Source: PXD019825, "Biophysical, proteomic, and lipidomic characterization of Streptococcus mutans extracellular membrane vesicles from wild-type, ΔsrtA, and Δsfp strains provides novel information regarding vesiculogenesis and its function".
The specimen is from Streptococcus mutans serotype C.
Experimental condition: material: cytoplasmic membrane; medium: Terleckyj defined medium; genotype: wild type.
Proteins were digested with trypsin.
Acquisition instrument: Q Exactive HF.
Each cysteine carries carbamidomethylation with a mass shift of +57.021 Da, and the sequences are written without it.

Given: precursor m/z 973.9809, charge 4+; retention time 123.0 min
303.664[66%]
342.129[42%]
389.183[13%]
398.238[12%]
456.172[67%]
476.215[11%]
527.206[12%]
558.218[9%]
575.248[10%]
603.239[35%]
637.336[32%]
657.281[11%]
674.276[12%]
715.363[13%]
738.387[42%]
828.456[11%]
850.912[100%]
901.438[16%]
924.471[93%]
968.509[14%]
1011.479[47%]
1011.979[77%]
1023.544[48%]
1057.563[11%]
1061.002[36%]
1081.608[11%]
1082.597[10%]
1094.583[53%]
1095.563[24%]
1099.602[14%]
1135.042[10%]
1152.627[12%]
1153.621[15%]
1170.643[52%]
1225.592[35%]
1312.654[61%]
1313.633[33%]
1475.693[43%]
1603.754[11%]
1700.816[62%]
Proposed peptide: LGINPYGLGTIAPDENFVGYTPQYSMAVWTGYKNR - high
Monoisotopic mass: 3891.8930 Da | Precursor mass error: +0.4 ppm | Intensity explained: 84% | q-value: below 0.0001 | Organism: Streptococcus mutans | Observed mass: 3891.894 Da
Annotated peaks: internal-PDE = 342.13, internal-PQY = 389.18, b4 = 398.24, internal-PDEN = 456.17, internal-PQYS = 476.22, internal-PDENF = 603.24, y5 = 637.34, y6 = 738.39, b8 = 828.46, y14 2+ = 850.91, y15 2+ = 901.44, y7 = 924.47, b10-H2O = 968.51, y17 2+ = 1011.48, y17 2+ 13C = 1011.98, y8 = 1023.54, y18 2+ = 1061.00, b11-H2O = 1081.61, b11-NH3 = 1082.60, y9 = 1094.58, b11 = 1099.60, b12-H2O = 1152.63, b12-NH3 = 1153.62, b12 = 1170.64, y10 = 1225.59, y11 = 1312.65, y12 = 1475.69, y13 = 1603.75, y14 = 1700.82